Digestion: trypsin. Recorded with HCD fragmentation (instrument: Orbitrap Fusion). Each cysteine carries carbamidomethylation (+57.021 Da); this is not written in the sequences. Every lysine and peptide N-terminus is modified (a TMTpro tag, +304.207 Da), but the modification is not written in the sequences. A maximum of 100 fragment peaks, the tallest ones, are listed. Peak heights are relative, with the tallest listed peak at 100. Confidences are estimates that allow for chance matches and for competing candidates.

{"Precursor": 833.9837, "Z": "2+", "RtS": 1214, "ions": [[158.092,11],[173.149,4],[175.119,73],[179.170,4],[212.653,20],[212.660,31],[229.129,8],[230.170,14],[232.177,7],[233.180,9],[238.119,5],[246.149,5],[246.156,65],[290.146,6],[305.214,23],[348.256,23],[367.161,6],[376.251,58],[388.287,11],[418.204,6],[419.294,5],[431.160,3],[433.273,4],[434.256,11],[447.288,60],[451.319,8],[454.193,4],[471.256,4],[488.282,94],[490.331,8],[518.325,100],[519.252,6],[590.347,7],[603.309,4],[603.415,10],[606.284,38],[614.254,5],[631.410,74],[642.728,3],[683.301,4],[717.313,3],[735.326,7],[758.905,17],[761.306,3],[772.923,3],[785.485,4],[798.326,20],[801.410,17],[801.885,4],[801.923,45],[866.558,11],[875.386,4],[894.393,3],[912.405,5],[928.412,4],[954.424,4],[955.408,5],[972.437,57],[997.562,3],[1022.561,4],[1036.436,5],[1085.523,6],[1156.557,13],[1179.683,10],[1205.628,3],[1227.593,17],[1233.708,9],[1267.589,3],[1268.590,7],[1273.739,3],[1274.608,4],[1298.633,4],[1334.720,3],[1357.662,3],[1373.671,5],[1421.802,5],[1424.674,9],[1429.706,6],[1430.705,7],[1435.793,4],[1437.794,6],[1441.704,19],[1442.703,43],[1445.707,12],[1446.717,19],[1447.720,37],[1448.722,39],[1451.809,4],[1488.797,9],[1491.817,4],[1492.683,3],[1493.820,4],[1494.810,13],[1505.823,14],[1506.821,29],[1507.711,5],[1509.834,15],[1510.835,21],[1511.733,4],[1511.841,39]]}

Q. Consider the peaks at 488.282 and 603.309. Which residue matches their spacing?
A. The gap amounts to 115.027; the matching residue is aspartate (D) at residue mass 115.027.

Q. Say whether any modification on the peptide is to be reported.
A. No, nothing to report.

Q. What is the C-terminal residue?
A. Arginine, R.

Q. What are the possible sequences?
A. EKPTDLEAR
ID confidence: almost certain

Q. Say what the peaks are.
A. y1-NH3 158.092; y1 175.119; y2-NH3 229.129; y2 246.156; tag ion 305.214; b1 434.256; y4-NH3 471.256; y4 488.282; b5²⁺ 590.347; y5 603.309; internal-KPT 631.410; y7 801.410; b2 866.558; b5 1179.683; y8 1233.708; b7 1421.802

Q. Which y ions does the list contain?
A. y1, y2, y4, y5, y7 and y8.

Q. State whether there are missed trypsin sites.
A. No.

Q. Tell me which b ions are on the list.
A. b1, b2, b5 and b7.